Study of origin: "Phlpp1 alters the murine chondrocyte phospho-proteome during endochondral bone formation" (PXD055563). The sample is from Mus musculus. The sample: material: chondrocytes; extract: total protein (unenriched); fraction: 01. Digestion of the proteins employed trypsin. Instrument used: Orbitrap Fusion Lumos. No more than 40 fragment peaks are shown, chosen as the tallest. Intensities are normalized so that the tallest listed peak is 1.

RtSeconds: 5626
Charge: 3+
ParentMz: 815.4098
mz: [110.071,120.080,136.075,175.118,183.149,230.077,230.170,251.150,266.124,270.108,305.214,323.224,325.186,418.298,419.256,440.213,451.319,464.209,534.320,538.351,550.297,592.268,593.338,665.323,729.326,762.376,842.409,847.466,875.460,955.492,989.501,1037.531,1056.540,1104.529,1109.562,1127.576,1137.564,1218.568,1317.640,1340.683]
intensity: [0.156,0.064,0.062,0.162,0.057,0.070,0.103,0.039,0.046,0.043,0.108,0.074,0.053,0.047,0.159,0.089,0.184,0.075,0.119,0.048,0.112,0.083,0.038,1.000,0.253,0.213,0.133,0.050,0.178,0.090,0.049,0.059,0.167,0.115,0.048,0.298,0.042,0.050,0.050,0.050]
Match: [+304.2071]-NMDPLNDNVATLLHQSSDR
Match probability: 99%
Mods: a TMTpro tag on the N-terminus; Formula: C95[13C]7H167N29[15N]2O36S; Calculated mass: 2443.2086 Da; Cleavages seen: 16 of 18; Protein match: Myosin-10 (Myh10, Q61879); Location: 595-613; Species: Mus musculus; Observed mass: 2443.208 Da; Order not shown by the fragments: S16-D18
Assignments: 175.118 y1; 464.209 y4; 592.268 y5; 729.326 y6; 842.409 y7; 955.492 y8; 1056.540 y9; 1127.576 y10; 1340.683 y12; 419.256 b1; 550.297 b2; 665.323 b3; 762.376 b4; 875.460 b5; 989.501 b6; 1104.529 b7; 1218.568 b8; 1317.640 b9; 1109.562 y10-H2O; 847.466 a5; 230.077 int ND; 251.150 int LH; 266.124 int HQ; 325.186 int PLN; 440.213 int DPLN; 110.071 H immonium; 305.214 tag ion